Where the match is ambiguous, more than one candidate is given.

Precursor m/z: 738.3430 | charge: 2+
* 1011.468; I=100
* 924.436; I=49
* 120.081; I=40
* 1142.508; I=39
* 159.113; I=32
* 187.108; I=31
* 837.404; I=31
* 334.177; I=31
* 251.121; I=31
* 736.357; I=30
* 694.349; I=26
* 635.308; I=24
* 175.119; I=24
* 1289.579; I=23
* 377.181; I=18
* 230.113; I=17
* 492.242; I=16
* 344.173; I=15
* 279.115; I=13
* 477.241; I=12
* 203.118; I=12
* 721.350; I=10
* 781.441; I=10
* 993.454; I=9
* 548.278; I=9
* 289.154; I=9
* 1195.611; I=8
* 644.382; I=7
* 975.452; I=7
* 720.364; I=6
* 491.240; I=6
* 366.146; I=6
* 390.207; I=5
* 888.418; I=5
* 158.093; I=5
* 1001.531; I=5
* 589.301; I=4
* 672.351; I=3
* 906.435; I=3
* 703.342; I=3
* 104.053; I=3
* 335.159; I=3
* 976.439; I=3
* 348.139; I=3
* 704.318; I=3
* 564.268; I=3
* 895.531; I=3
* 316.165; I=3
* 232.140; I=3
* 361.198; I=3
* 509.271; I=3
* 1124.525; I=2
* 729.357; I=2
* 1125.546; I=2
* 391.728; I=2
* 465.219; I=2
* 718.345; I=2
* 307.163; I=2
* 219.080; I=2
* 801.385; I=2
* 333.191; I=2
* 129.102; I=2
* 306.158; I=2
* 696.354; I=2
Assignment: SVFMSSTTSASGTGR, secure, 99%
Mods: none | Calculated monoisotopic mass: 1474.6722 Da | Intensity explained: 71% | Bonds covered: 13 of 14 | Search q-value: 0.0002 | Precursor neutral mass: 1474.671 Da | Order not shown by the fragments: S1-V2
Matched peaks:
- 104.053: immonium M
- 120.081: immonium F
- 158.093: y1-17
- 159.113: a2
- 175.119: y1
- 187.108: b2
- 219.080: int MS
- 232.140: y2
- 251.121: int FM-28
- 279.115: int FM
- 316.165: b3-18
- 333.191: y3
- 334.177: b3
- 348.139: int FMS-18
- 366.146: int FMS
- 390.207: y4
- 465.219: b4
- 477.241: y5
- 548.278: y6
- 635.308: y7
- 718.345: y8-18
- 736.357: y8
- 837.404: y9
- 906.435: y10-18
- 924.436: y10
- 993.454: y11-18
- 1011.468: y11
- 1142.508: y12
- 1289.579: y13

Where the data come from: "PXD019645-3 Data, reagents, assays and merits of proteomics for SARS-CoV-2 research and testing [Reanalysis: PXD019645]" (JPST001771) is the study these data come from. Recorded for this sample: material: cells. Digested with trypsin. The instrument used was Orbitrap Fusion Lumos.